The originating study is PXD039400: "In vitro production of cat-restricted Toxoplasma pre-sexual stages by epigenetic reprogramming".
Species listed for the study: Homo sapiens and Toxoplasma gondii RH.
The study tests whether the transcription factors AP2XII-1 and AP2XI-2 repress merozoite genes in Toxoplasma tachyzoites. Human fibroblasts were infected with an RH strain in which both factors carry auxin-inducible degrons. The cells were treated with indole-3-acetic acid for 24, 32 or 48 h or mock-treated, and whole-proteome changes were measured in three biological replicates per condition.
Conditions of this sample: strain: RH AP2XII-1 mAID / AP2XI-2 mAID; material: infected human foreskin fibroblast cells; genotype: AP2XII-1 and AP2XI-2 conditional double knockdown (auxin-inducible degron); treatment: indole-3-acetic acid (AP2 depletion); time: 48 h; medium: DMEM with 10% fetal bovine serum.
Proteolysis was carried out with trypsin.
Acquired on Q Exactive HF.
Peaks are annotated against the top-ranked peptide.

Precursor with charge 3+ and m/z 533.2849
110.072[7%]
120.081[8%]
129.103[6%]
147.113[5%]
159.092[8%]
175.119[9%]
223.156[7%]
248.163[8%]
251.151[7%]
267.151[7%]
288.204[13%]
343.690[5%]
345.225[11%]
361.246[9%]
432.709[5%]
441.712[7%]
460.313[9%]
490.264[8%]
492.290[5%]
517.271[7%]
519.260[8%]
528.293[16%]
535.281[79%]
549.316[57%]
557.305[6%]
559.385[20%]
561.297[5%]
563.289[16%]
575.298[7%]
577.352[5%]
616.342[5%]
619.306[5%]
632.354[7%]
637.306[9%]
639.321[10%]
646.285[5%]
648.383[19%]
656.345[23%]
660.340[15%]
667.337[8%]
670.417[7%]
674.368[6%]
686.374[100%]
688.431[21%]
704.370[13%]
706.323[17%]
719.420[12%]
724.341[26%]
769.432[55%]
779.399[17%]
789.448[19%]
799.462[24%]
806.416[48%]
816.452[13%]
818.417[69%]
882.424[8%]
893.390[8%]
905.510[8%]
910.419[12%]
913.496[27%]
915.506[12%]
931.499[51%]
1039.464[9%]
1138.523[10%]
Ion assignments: 147.113: y1+ +K | 248.163: y2+ +T | 361.246: y3+ +L | 460.313: y4+ +V | 559.385: y5+ +V | 688.431: y6+ +E | 637.306: b6+ | 724.341: b7+ +S | 910.419: b8+ +W | 1039.464: b9+ +E | 1138.523: b10+ +V | 619.306: b11++ +V | 129.103: y1-H2O+ | 670.417: y6-H2O+ | 706.323: b7-H2O+ | 893.390: b8-NH3+ | 667.337: b12-NH3++ | 882.424: a8+ | 110.072: immonium H | 159.092: immonium W
Top hit: KGHEQGSWEVVLTK, probability 0.99
Error: +4.3 ppm
Explained intensity: 20%
Species: Toxoplasma gondii
Residues whose order the peaks leave open: K1-G6